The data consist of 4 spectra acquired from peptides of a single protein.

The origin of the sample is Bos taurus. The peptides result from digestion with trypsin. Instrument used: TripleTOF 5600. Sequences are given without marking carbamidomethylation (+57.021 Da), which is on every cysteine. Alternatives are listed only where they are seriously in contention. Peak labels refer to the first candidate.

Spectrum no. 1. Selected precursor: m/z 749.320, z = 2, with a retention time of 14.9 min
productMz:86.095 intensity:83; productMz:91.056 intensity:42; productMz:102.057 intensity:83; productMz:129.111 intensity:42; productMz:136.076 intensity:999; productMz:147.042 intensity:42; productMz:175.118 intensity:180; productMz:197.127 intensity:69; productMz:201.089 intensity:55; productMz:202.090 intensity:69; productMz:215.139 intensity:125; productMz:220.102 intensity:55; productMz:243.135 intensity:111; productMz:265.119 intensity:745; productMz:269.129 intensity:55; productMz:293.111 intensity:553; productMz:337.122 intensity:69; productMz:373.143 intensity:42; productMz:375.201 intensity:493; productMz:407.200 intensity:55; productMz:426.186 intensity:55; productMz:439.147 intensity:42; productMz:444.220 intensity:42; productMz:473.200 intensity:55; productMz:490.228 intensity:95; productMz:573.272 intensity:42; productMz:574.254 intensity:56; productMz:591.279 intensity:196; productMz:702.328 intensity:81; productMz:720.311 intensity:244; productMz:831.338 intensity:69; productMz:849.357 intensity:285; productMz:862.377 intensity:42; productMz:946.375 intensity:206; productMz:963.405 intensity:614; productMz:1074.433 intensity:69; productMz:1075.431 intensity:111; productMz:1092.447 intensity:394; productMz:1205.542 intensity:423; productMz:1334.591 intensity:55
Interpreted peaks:
175.118	y1
375.201	y3
490.228	y4
591.279	y5
720.311	y6
849.357	y7
963.405	y8
1092.447	y9
1205.542	y10
1334.591	y11
293.111	b2
473.200	y4-NH3
573.272	y5-H2O
574.254	y5-NH3
831.338	y7-H2O
946.375	y8-NH3
1074.433	y9-H2O
1075.431	y9-NH3
265.119	a2
201.089	internal AE
215.139	internal EL-CO
243.135	internal EL
86.095	imm L/I
102.057	imm E
136.076	imm Y
Putative peptide: YELENEETDAER
Estimated confidence: near certain

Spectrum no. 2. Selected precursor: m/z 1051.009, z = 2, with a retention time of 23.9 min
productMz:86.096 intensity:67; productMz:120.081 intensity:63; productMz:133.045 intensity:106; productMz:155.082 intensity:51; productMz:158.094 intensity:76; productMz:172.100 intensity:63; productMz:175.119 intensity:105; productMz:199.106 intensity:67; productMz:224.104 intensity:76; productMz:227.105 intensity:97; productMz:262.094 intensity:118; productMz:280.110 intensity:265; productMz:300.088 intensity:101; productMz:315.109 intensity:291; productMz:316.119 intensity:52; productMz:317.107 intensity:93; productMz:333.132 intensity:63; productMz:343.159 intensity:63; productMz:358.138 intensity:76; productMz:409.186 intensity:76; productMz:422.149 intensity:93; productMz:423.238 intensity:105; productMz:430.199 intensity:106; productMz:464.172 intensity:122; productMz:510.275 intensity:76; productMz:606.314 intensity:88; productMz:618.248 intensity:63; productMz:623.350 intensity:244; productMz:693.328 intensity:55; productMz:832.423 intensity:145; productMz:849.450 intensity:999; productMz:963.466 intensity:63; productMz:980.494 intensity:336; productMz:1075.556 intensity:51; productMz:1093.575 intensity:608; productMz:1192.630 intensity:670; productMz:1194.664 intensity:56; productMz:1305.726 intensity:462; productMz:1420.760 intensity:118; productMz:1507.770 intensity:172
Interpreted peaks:
175.119	y1
423.238	y3
510.275	y4
623.350	y5
849.450	y7
980.494	y8
1093.575	y9
1192.630	y10
1305.726	y11
1420.760	y12
1507.770	y13
158.094	y1-NH3
606.314	y5-NH3
832.423	y7-NH3
963.466	y8-NH3
1075.556	y9-H2O
155.082	b2-H2O
315.109	b3-H2O
227.105	internal PE
422.149	internal CFN
86.096	imm L/I
120.081	imm F
133.045	imm C(cam)
Putative peptide: ATCFNSDIVLMPELSTFR
Estimated confidence: near certain

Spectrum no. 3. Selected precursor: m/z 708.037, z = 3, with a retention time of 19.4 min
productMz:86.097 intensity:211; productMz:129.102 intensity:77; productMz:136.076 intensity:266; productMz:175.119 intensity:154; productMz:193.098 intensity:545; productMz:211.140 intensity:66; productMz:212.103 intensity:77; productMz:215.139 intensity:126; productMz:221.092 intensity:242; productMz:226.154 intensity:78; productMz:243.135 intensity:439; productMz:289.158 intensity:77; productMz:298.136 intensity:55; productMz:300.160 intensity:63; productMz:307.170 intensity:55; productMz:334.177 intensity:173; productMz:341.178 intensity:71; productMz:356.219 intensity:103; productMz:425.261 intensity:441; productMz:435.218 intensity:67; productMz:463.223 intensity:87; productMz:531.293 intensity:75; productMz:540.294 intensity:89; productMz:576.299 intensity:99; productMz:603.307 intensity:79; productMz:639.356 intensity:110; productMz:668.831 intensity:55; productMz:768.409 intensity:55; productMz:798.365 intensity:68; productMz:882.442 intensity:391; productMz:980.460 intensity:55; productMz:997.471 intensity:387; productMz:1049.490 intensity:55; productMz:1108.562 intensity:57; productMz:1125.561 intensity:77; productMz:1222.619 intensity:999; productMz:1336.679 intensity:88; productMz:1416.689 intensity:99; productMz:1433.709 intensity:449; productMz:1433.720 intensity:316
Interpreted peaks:
175.119	y1
425.261	y3
540.294	y4
639.356	y5
768.409	y6
882.442	y7
997.471	y8
1125.561	y9
1222.619	y10
1336.679	y11
668.831	y11^2
1433.709	y12
221.092	b2
334.177	b3
463.223	b4
576.299	b5
980.460	y8-NH3
603.307	y10-NH3^2
1416.689	y12-NH3
193.098	a2
212.103	internal PN
215.139	internal LE-CO
226.154	internal PK
243.135	internal LE
356.219	internal LEL
86.097	imm L/I
136.076	imm Y
Putative peptide: GYLELIPNPKDNEVDHIR
Estimated confidence: near certain

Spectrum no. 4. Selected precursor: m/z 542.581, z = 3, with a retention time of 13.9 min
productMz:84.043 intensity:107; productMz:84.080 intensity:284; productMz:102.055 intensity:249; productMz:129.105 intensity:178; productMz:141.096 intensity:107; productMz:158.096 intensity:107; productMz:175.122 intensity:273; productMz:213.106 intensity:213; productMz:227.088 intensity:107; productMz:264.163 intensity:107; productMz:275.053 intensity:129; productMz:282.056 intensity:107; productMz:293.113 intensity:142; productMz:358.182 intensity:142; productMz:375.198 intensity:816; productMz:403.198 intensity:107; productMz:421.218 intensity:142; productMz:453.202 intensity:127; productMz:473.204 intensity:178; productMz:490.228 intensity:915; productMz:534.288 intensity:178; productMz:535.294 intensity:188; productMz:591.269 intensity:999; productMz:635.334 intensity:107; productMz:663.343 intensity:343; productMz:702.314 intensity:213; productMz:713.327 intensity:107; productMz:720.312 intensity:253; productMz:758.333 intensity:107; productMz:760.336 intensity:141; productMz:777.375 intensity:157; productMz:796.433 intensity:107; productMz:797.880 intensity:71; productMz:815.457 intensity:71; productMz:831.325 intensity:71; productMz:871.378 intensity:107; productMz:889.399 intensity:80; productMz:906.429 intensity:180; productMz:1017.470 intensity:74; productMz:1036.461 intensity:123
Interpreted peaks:
175.122	y1
375.198	y3
490.228	y4
591.269	y5
720.312	y6
534.288	b4
663.343	b5
777.375	b6
906.429	b7
473.204	y4-NH3
702.314	y6-H2O
403.198	b3-H2O
760.336	b6-NH3
889.399	b7-NH3
1017.470	b8-H2O
635.334	a5
293.113	internal YE
84.043	imm E-H2O
84.080	imm K-NH3
102.055	imm E
Putative peptide: KYELENEETDAER
Estimated confidence: near certain

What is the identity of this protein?
Lengsin (LGSN, F1MZE0).

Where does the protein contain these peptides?
GYLELIPNPKDNEVDHIR (187-204), ATCFNSDIVLMPELSTFR (205-222), KYELENEETDAER (554-566), YELENEETDAER (555-566).

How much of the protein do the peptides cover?
They cover 9% of the protein, 49 of its 574 residues.